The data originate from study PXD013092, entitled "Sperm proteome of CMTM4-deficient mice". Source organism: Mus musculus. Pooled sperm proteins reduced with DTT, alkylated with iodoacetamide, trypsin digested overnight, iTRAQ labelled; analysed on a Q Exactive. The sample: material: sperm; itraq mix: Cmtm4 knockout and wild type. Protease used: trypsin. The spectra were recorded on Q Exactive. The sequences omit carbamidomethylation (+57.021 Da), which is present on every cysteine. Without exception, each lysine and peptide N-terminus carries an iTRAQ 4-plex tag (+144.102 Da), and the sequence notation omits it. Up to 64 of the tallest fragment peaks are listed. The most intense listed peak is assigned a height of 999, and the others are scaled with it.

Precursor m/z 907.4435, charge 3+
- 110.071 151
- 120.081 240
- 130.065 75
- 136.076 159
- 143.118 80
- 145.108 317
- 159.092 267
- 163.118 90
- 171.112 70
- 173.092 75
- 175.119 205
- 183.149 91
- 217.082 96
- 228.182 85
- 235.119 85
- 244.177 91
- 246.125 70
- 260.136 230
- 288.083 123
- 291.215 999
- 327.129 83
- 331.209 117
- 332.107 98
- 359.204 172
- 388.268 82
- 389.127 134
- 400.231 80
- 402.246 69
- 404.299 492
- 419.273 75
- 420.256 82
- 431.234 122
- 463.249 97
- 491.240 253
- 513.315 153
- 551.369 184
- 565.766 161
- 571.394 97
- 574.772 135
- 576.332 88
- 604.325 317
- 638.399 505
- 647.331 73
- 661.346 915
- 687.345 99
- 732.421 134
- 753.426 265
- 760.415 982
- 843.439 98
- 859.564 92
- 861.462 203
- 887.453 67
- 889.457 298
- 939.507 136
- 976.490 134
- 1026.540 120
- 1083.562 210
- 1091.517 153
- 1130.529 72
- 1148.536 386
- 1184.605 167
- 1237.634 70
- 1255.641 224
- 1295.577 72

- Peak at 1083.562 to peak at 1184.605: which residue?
  Gap 101.043: threonine (T), residue mass 101.048.

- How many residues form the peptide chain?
  23 residues long.

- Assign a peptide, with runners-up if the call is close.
  VSCLGVTDDGM[+15.9949]AVATGSWDSFLK
ID confidence: 99%
Not ruled out: none

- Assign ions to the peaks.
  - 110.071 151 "?"
- 120.081 240 "immonium F"
- 130.065 75 "?"
- 136.076 159 "?"
- 143.118 80 "internal LG-CO"
- 145.108 317 "tag ion"
- 159.092 267 "immonium W"
- 163.118 90 "?"
- 171.112 70 "internal LG"
- 173.092 75 "internal AT"
- 175.119 205 "?"
- 183.149 91 "?"
- 217.082 96 "internal TD"
- 228.182 85 "?"
- 235.119 85 "?"
- 244.177 91 "b1"
- 246.125 70 "?"
- 260.136 230 "?"
- 288.083 123 "internal DDG"
- 291.215 999 "y1"
- 327.129 83 "?"
- 331.209 117 "b2"
- 332.107 98 "internal TDD"
- 359.204 172 "?"
- 388.268 82 "?"
- 389.127 134 "?"
- 400.231 80 "?"
- 402.246 69 "?"
- 404.299 492 "y2"
- 419.273 75 "?"
- 420.256 82 "?"
- 431.234 122 "?"
- 463.249 97 "a3"
- 491.240 253 "b3"
- 513.315 153 "?"
- 551.369 184 "y3"
- 565.766 161 "?"
- 571.394 97 "?"
- 574.772 135 "?"
- 576.332 88 "a4"
- 604.325 317 "b4"
- 638.399 505 "y4"
- 647.331 73 "?"
- 661.346 915 "b5"
- 687.345 99 "?"
- 732.421 134 "a6"
- 753.426 265 "y5"
- 760.415 982 "b6"
- 843.439 98 "?"
- 859.564 92 "?"
- 861.462 203 "b7"
- 887.453 67 "?"
- 889.457 298 "?"
- 939.507 136 "y6"
- 976.490 134 "b8"
- 1026.540 120 "y7"
- 1083.562 210 "y8"
- 1091.517 153 "b9"
- 1130.529 72 "b10-H2O"
- 1148.536 386 "b10"
- 1184.605 167 "y9"
- 1237.634 70 "y10-H2O"
- 1255.641 224 "y10"
- 1295.577 72 "b11"

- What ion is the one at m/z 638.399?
  m/z 638.399, ion y4, the last 4 residues (SFLK), charge 1+.

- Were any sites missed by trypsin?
  Missed sites: 0.